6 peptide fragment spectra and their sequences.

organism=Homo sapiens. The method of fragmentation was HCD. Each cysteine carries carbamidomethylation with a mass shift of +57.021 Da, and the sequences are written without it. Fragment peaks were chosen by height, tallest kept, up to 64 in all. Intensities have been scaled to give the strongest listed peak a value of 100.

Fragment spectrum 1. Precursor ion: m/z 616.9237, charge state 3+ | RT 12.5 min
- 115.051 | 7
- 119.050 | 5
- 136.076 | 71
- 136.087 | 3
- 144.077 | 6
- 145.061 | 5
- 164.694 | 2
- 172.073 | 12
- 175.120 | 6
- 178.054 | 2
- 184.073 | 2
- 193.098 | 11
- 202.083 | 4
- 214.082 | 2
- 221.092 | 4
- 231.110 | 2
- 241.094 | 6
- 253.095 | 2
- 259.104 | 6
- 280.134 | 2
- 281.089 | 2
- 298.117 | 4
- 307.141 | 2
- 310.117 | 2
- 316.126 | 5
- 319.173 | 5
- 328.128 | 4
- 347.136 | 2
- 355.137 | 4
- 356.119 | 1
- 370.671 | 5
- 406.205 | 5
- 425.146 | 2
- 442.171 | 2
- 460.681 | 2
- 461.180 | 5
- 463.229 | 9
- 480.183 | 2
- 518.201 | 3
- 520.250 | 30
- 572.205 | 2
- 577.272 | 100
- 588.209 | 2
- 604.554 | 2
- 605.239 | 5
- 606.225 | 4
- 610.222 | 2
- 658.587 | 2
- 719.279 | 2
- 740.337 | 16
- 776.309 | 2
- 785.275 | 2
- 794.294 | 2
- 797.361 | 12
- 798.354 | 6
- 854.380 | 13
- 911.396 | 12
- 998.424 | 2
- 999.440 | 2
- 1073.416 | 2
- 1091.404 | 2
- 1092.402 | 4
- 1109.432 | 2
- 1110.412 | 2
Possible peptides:
  NYGGGSGSGGGSGGGYGGGSGSR - 0.98
PTMs: none; Molecular formula: C71H105N27O32; Calculated mass: 1847.7419 Da; Precursor error: +4.0 ppm; Cleavages seen: 11 of 22; Stretches of unproven order: N1-G11, G21-S22
Fragment annotation:
- 115.051 | 7 internal GG
- 119.050 | 5 unassigned
- 136.076 | 71 imm. Y
- 136.087 | 3 unassigned
- 144.077 | 6 unassigned
- 145.061 | 5 internal GS
- 164.694 | 2 unassigned
- 172.073 | 12 internal GGG
- 175.120 | 6 y1
- 178.054 | 2 unassigned
- 184.073 | 2 internal GGS-H2O
- 193.098 | 11 internal YG-CO
- 202.083 | 4 internal GGS
- 214.082 | 2 unassigned
- 221.092 | 4 internal YG
- 231.110 | 2 unassigned
- 241.094 | 6 unassigned
- 253.095 | 2 unassigned
- 259.104 | 6 internal GGGS
- 280.134 | 2 y7-H2O++
- 281.089 | 2 unassigned
- 298.117 | 4 unassigned
- 307.141 | 2 a3
- 310.117 | 2 unassigned
- 316.126 | 5 unassigned
- 319.173 | 5 y3
- 328.128 | 4 unassigned
- 347.136 | 2 unassigned
- 355.137 | 4 unassigned
- 356.119 | 1 unassigned
- 370.671 | 5 y8++
- 406.205 | 5 y4
- 425.146 | 2 unassigned
- 442.171 | 2 unassigned
- 460.681 | 2 unassigned
- 461.180 | 5 unassigned
- 463.229 | 9 y5
- 480.183 | 2 unassigned
- 518.201 | 3 b6-H2O
- 520.250 | 30 y6
- 572.205 | 2 unassigned
- 577.272 | 100 y7
- 588.209 | 2 unassigned
- 604.554 | 2 unassigned
- 605.239 | 5 unassigned
- 606.225 | 4 unassigned
- 610.222 | 2 unassigned
- 658.587 | 2 unassigned
- 719.279 | 2 b9-H2O
- 740.337 | 16 y8
- 776.309 | 2 b10-H2O
- 785.275 | 2 unassigned
- 794.294 | 2 unassigned
- 797.361 | 12 y9
- 798.354 | 6 unassigned
- 854.380 | 13 y10
- 911.396 | 12 y11
- 998.424 | 2 y12
- 999.440 | 2 unassigned
- 1073.416 | 2 unassigned
- 1091.404 | 2 b15-H2O
- 1092.402 | 4 b15-NH3
- 1109.432 | 2 b15
- 1110.412 | 2 unassigned

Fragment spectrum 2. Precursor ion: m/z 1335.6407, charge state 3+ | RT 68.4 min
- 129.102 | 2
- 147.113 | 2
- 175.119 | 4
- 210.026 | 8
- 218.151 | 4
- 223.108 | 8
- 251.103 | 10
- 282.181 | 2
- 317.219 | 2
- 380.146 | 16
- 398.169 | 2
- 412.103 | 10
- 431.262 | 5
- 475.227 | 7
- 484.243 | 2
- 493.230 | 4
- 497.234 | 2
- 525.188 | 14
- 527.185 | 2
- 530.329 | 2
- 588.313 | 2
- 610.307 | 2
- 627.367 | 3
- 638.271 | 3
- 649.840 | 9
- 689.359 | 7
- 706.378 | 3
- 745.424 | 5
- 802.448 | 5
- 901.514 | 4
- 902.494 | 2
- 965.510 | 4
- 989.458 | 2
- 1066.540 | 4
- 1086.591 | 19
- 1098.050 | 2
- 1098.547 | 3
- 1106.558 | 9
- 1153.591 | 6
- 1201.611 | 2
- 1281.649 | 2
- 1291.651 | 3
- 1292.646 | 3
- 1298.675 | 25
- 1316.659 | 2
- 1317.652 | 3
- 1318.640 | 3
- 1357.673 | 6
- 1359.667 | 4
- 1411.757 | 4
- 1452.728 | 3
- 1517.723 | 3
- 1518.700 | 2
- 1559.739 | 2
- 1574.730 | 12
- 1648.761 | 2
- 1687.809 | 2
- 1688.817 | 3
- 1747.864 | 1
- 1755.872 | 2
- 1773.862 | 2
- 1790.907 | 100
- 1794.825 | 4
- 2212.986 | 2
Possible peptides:
  YVALDSEQEMAMAASSSSVEKSYELPDGQVITIGNER - 0.90
PTMs: none; Molecular formula: C169H270N44O64S2; Calculated mass: 4003.8667 Da; Precursor error: +8.4 ppm; Cleavages seen: 11 of 36; Stretches of unproven order: Y1-K21, S22-E24, G28-Q29, G34-E36
Fragment annotation:
- 129.102 | 2 unassigned
- 147.113 | 2 unassigned
- 175.119 | 4 y1
- 210.026 | 8 unassigned
- 218.151 | 4 unassigned
- 223.108 | 8 internal SY-CO
- 251.103 | 10 internal SY
- 282.181 | 2 unassigned
- 317.219 | 2 unassigned
- 380.146 | 16 internal SYE
- 398.169 | 2 internal PDGQ
- 412.103 | 10 unassigned
- 431.262 | 5 unassigned
- 475.227 | 7 y4
- 484.243 | 2 unassigned
- 493.230 | 4 internal SYEL
- 497.234 | 2 internal PDGQV
- 525.188 | 14 unassigned
- 527.185 | 2 unassigned
- 530.329 | 2 unassigned
- 588.313 | 2 y5
- 610.307 | 2 unassigned
- 627.367 | 3 unassigned
- 638.271 | 3 unassigned
- 649.840 | 9 y12++
- 689.359 | 7 y6
- 706.378 | 3 y13++
- 745.424 | 5 unassigned
- 802.448 | 5 y7
- 901.514 | 4 y8
- 902.494 | 2 unassigned
- 965.510 | 4 unassigned
- 989.458 | 2 unassigned
- 1066.540 | 4 unassigned
- 1086.591 | 19 y10
- 1098.050 | 2 unassigned
- 1098.547 | 3 unassigned
- 1106.558 | 9 unassigned
- 1153.591 | 6 unassigned
- 1201.611 | 2 y11
- 1281.649 | 2 y12-NH3
- 1291.651 | 3 unassigned
- 1292.646 | 3 unassigned
- 1298.675 | 25 y12
- 1316.659 | 2 unassigned
- 1317.652 | 3 unassigned
- 1318.640 | 3 unassigned
- 1357.673 | 6 unassigned
- 1359.667 | 4 unassigned
- 1411.757 | 4 y13
- 1452.728 | 3 unassigned
- 1517.723 | 3 unassigned
- 1518.700 | 2 unassigned
- 1559.739 | 2 unassigned
- 1574.730 | 12 unassigned
- 1648.761 | 2 unassigned
- 1687.809 | 2 unassigned
- 1688.817 | 3 unassigned
- 1747.864 | 1 unassigned
- 1755.872 | 2 unassigned
- 1773.862 | 2 y16-NH3
- 1790.907 | 100 y16
- 1794.825 | 4 unassigned
- 2212.986 | 2 unassigned

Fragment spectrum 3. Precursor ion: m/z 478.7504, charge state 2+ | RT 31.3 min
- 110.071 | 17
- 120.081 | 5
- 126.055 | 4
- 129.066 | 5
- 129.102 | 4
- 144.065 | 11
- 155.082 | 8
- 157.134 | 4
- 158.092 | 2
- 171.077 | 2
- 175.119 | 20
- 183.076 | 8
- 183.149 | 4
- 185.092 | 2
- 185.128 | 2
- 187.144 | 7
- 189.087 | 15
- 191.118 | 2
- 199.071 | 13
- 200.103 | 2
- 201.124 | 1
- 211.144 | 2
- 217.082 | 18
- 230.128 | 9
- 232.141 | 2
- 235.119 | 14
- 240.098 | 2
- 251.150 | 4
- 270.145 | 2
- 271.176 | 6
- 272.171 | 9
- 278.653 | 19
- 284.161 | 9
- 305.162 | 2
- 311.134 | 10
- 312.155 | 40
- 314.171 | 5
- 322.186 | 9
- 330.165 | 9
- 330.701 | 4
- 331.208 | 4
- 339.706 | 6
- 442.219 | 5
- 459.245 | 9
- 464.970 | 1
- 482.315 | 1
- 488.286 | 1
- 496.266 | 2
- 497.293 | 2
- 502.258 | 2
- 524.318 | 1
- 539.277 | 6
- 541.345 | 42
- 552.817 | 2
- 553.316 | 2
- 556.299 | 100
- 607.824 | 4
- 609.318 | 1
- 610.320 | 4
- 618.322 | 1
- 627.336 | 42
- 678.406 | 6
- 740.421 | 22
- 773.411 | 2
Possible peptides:
  DTLAPHFR - 0.99
PTMs: none; Molecular formula: C43H65N13O12; Calculated mass: 955.4876 Da; Precursor error: -1.4 ppm; Cleavages seen: 6 of 7; Stretches of unproven order: D1-T2
Fragment annotation:
- 110.071 | 17 imm. H
- 120.081 | 5 imm. F
- 126.055 | 4 unassigned
- 129.066 | 5 unassigned
- 129.102 | 4 unassigned
- 144.065 | 11 unassigned
- 155.082 | 8 unassigned
- 157.134 | 4 internal LA-CO
- 158.092 | 2 y1-NH3
- 171.077 | 2 unassigned
- 175.119 | 20 y1
- 183.076 | 8 unassigned
- 183.149 | 4 unassigned
- 185.092 | 2 unassigned
- 185.128 | 2 internal LA
- 187.144 | 7 unassigned
- 189.087 | 15 a2
- 191.118 | 2 unassigned
- 199.071 | 13 b2-H2O
- 200.103 | 2 unassigned
- 201.124 | 1 unassigned
- 211.144 | 2 unassigned
- 217.082 | 18 b2
- 230.128 | 9 unassigned
- 232.141 | 2 unassigned
- 235.119 | 14 internal PH
- 240.098 | 2 unassigned
- 251.150 | 4 unassigned
- 270.145 | 2 unassigned
- 271.176 | 6 unassigned
- 272.171 | 9 unassigned
- 278.653 | 19 y4++
- 284.161 | 9 unassigned
- 305.162 | 2 y2-NH3
- 311.134 | 10 unassigned
- 312.155 | 40 b3-H2O
- 314.171 | 5 y5++
- 322.186 | 9 y2
- 330.165 | 9 b3
- 330.701 | 4 unassigned
- 331.208 | 4 unassigned
- 339.706 | 6 unassigned
- 442.219 | 5 y3-NH3
- 459.245 | 9 y3
- 464.970 | 1 unassigned
- 482.315 | 1 unassigned
- 488.286 | 1 unassigned
- 496.266 | 2 unassigned
- 497.293 | 2 unassigned
- 502.258 | 2 unassigned
- 524.318 | 1 unassigned
- 539.277 | 6 y4-NH3
- 541.345 | 42 unassigned
- 552.817 | 2 unassigned
- 553.316 | 2 unassigned
- 556.299 | 100 y4
- 607.824 | 4 unassigned
- 609.318 | 1 unassigned
- 610.320 | 4 unassigned
- 618.322 | 1 unassigned
- 627.336 | 42 y5
- 678.406 | 6 unassigned
- 740.421 | 22 y6
- 773.411 | 2 unassigned

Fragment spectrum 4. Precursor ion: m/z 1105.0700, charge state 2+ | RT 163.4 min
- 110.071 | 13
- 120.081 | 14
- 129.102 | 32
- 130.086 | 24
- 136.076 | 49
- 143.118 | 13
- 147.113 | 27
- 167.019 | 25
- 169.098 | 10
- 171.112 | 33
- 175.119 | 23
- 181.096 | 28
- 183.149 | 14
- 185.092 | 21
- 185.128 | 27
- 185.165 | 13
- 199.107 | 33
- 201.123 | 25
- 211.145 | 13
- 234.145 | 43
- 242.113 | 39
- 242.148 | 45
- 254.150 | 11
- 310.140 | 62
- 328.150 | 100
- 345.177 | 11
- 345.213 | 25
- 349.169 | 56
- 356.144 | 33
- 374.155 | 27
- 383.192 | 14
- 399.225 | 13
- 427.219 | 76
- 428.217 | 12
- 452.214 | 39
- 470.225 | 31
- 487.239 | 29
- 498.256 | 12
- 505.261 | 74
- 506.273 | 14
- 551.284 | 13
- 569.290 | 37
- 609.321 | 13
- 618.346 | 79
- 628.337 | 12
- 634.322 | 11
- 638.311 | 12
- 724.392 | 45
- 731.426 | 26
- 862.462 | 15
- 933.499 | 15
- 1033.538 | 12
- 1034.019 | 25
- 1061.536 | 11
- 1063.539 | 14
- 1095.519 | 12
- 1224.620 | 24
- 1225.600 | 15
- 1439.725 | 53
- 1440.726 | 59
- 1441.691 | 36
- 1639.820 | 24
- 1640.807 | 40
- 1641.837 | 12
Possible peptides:
  [Acetyl]-ALTELSLGSAYQAMILGVDSK - 0.99
PTMs: acetylation on the N-terminus; Molecular formula: C97H161N23O33S; Calculated mass: 2208.1348 Da; Precursor error: -4.2 ppm; Cleavages seen: 11 of 20; Stretches of unproven order: A1-L5, S6-L7, G8-A10, Y11-Q12, G17-V18
Fragment annotation:
- 110.071 | 13 unassigned
- 120.081 | 14 unassigned
- 129.102 | 32 y1-H2O
- 130.086 | 24 y1-NH3
- 136.076 | 49 imm. Y
- 143.118 | 13 unassigned
- 147.113 | 27 y1
- 167.019 | 25 unassigned
- 169.098 | 10 unassigned
- 171.112 | 33 unassigned
- 175.119 | 23 unassigned
- 181.096 | 28 unassigned
- 183.149 | 14 unassigned
- 185.092 | 21 unassigned
- 185.128 | 27 unassigned
- 185.165 | 13 unassigned
- 199.107 | 33 unassigned
- 201.123 | 25 unassigned
- 211.145 | 13 unassigned
- 234.145 | 43 y2
- 242.113 | 39 unassigned
- 242.148 | 45 unassigned
- 254.150 | 11 unassigned
- 310.140 | 62 unassigned
- 328.150 | 100 unassigned
- 345.177 | 11 internal SLGS
- 345.213 | 25 unassigned
- 349.169 | 56 y3
- 356.144 | 33 unassigned
- 374.155 | 27 unassigned
- 383.192 | 14 unassigned
- 399.225 | 13 unassigned
- 427.219 | 76 unassigned
- 428.217 | 12 unassigned
- 452.214 | 39 unassigned
- 470.225 | 31 unassigned
- 487.239 | 29 unassigned
- 498.256 | 12 unassigned
- 505.261 | 74 y5
- 506.273 | 14 unassigned
- 551.284 | 13 unassigned
- 569.290 | 37 unassigned
- 609.321 | 13 unassigned
- 618.346 | 79 y6
- 628.337 | 12 unassigned
- 634.322 | 11 unassigned
- 638.311 | 12 unassigned
- 724.392 | 45 unassigned
- 731.426 | 26 y7
- 862.462 | 15 y8
- 933.499 | 15 y9
- 1033.538 | 12 unassigned
- 1034.019 | 25 unassigned
- 1061.536 | 11 unassigned
- 1063.539 | 14 unassigned
- 1095.519 | 12 unassigned
- 1224.620 | 24 y11
- 1225.600 | 15 unassigned
- 1439.725 | 53 y14
- 1440.726 | 59 y14 M+1
- 1441.691 | 36 unassigned
- 1639.820 | 24 y16
- 1640.807 | 40 unassigned
- 1641.837 | 12 unassigned

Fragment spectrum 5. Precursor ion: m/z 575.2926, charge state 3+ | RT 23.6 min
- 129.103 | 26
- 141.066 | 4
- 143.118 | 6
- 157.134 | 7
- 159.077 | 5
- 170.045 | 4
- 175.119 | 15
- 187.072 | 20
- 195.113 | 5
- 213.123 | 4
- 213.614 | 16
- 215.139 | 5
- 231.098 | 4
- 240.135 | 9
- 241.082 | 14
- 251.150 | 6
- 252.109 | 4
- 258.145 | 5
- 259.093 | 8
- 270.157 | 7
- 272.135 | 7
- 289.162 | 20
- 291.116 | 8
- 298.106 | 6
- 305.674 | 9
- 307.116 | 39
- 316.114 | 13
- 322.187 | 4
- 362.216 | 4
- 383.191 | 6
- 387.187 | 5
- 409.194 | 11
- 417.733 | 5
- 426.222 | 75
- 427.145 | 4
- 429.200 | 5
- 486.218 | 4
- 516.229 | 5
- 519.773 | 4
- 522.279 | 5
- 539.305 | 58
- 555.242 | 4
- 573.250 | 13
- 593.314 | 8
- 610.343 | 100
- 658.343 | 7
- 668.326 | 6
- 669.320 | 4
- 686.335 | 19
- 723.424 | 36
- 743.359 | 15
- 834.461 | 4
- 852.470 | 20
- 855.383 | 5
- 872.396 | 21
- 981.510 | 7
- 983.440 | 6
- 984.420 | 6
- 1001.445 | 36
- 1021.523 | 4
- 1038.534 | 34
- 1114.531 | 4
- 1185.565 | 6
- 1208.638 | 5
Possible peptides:
  KEEEGIGEELAIHNR - 0.99
PTMs: none; Molecular formula: C72H118N22O27; Calculated mass: 1722.8537 Da; Precursor error: +1.3 ppm; Cleavages seen: 13 of 14; Stretches of unproven order: K1-E2
Fragment annotation:
- 129.103 | 26 unassigned
- 141.066 | 4 unassigned
- 143.118 | 6 unassigned
- 157.134 | 7 unassigned
- 159.077 | 5 internal EG-CO
- 170.045 | 4 unassigned
- 175.119 | 15 y1
- 187.072 | 20 internal EG
- 195.113 | 5 unassigned
- 213.123 | 4 unassigned
- 213.614 | 16 y3++
- 215.139 | 5 unassigned
- 231.098 | 4 internal EE-CO
- 240.135 | 9 b2-H2O
- 241.082 | 14 internal EE-H2O
- 251.150 | 6 internal IH
- 252.109 | 4 internal HN
- 258.145 | 5 b2
- 259.093 | 8 internal EE
- 270.157 | 7 y4++
- 272.135 | 7 y2-NH3
- 289.162 | 20 y2
- 291.116 | 8 unassigned
- 298.106 | 6 internal EEG-H2O
- 305.674 | 9 y5++
- 307.116 | 39 unassigned
- 316.114 | 13 internal EEG
- 322.187 | 4 internal AIH
- 362.216 | 4 y6++
- 383.191 | 6 unassigned
- 387.187 | 5 b3
- 409.194 | 11 y3-NH3
- 417.733 | 5 y7-H2O++
- 426.222 | 75 y3
- 427.145 | 4 unassigned
- 429.200 | 5 internal EEGI
- 486.218 | 4 unassigned
- 516.229 | 5 b4
- 519.773 | 4 y9++
- 522.279 | 5 y4-NH3
- 539.305 | 58 y4
- 555.242 | 4 b5-H2O
- 573.250 | 13 b5
- 593.314 | 8 y5-NH3
- 610.343 | 100 y5
- 658.343 | 7 a6
- 668.326 | 6 b6-H2O
- 669.320 | 4 unassigned
- 686.335 | 19 b6
- 723.424 | 36 y6
- 743.359 | 15 b7
- 834.461 | 4 y7-H2O
- 852.470 | 20 y7
- 855.383 | 5 unassigned
- 872.396 | 21 b8
- 981.510 | 7 y8
- 983.440 | 6 b9-H2O
- 984.420 | 6 b9-NH3
- 1001.445 | 36 b9
- 1021.523 | 4 unassigned
- 1038.534 | 34 y9
- 1114.531 | 4 b10
- 1185.565 | 6 b11
- 1208.638 | 5 y11

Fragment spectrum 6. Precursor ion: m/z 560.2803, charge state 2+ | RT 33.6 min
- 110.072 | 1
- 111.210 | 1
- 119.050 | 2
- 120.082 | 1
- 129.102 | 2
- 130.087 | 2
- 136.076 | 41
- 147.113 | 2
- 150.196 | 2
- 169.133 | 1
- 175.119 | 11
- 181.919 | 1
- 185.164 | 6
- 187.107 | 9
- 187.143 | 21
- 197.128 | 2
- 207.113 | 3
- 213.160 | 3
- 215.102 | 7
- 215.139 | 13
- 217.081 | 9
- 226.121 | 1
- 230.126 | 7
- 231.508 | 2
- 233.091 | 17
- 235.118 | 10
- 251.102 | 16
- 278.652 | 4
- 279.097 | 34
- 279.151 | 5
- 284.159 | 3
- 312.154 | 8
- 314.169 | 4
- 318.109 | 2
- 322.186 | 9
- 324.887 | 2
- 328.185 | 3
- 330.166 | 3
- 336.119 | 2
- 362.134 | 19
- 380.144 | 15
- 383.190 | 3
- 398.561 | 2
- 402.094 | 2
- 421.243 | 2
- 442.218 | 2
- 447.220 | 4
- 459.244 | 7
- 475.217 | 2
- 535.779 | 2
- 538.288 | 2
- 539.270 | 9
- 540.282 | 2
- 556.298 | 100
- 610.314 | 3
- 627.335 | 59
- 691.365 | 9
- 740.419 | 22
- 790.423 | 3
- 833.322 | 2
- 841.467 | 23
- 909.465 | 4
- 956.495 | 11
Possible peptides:
  YDTLAPHFR - 0.99
PTMs: none; Molecular formula: C52H74N14O14; Calculated mass: 1118.5509 Da; Precursor error: -4.3 ppm; Cleavages seen: 8 of 8; Stretches of unproven order: none
Fragment annotation:
- 110.072 | 1 imm. H
- 111.210 | 1 unassigned
- 119.050 | 2 unassigned
- 120.082 | 1 imm. F
- 129.102 | 2 unassigned
- 130.087 | 2 unassigned
- 136.076 | 41 imm. Y
- 147.113 | 2 unassigned
- 150.196 | 2 unassigned
- 169.133 | 1 unassigned
- 175.119 | 11 y1
- 181.919 | 1 unassigned
- 185.164 | 6 unassigned
- 187.107 | 9 unassigned
- 187.143 | 21 internal TL-CO
- 197.128 | 2 internal TL-H2O
- 207.113 | 3 unassigned
- 213.160 | 3 unassigned
- 215.102 | 7 unassigned
- 215.139 | 13 internal TL
- 217.081 | 9 internal DT
- 226.121 | 1 unassigned
- 230.126 | 7 unassigned
- 231.508 | 2 unassigned
- 233.091 | 17 unassigned
- 235.118 | 10 internal PH
- 251.102 | 16 a2
- 278.652 | 4 y4++
- 279.097 | 34 b2
- 279.151 | 5 unassigned
- 284.159 | 3 unassigned
- 312.154 | 8 internal DTL-H2O
- 314.169 | 4 y5++
- 318.109 | 2 unassigned
- 322.186 | 9 y2
- 324.887 | 2 unassigned
- 328.185 | 3 unassigned
- 330.166 | 3 internal DTL
- 336.119 | 2 unassigned
- 362.134 | 19 b3-H2O
- 380.144 | 15 b3
- 383.190 | 3 unassigned
- 398.561 | 2 unassigned
- 402.094 | 2 unassigned
- 421.243 | 2 unassigned
- 442.218 | 2 y3-NH3
- 447.220 | 4 unassigned
- 459.244 | 7 y3
- 475.217 | 2 b4-H2O
- 535.779 | 2 unassigned
- 538.288 | 2 y4-H2O
- 539.270 | 9 y4-NH3
- 540.282 | 2 unassigned
- 556.298 | 100 y4
- 610.314 | 3 y5-NH3
- 627.335 | 59 y5
- 691.365 | 9 unassigned
- 740.419 | 22 y6
- 790.423 | 3 unassigned
- 833.322 | 2 unassigned
- 841.467 | 23 y7
- 909.465 | 4 unassigned
- 956.495 | 11 y8